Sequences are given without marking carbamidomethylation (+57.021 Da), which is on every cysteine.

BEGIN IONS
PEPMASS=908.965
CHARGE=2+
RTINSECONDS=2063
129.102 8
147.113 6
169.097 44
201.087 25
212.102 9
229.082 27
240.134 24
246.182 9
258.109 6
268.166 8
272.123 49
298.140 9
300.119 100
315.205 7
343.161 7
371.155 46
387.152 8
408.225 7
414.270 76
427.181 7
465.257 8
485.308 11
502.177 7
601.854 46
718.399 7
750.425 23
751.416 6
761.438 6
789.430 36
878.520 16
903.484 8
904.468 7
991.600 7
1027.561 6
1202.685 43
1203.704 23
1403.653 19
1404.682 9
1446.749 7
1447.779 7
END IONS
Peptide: [Acetyl]-ADAAEDPNLKAGHAPAVK - confident, 99%
Molecular formula: C78H125N23O27; Monoisotopic mass: 1815.9115 Da; Share of listed intensity explained: 73%; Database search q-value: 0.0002; Protein: Death-associated protein 1 (DPMN_184029, A0A9D4I457); Species: Dreissena polymorpha; Residues whose order the peaks leave open: A1-D2, E5-D6, P7-N8, A11-H13, P15-A16
Peak labels:
y1-H2O	129.10
y1	147.11
int. AP	169.10
a2	201.09
int. PN	212.10
b2	229.08
int. APA	240.13
y2	246.18
int. DAA	258.11
int. PAV	268.17
a3	272.12
b3	300.12
a4	343.16
b4	371.16
int. DAAE	387.15
y4	414.27
y5	485.31
y12(2+)	601.85
y8	750.43
y9	878.52
y10	991.60
b14	1403.65

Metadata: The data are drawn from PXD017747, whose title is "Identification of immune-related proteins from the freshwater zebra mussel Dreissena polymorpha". Derived from Dreissena polymorpha. Digestion protease: trypsin. The mass spectrometer used for acquisition was Q Exactive HF.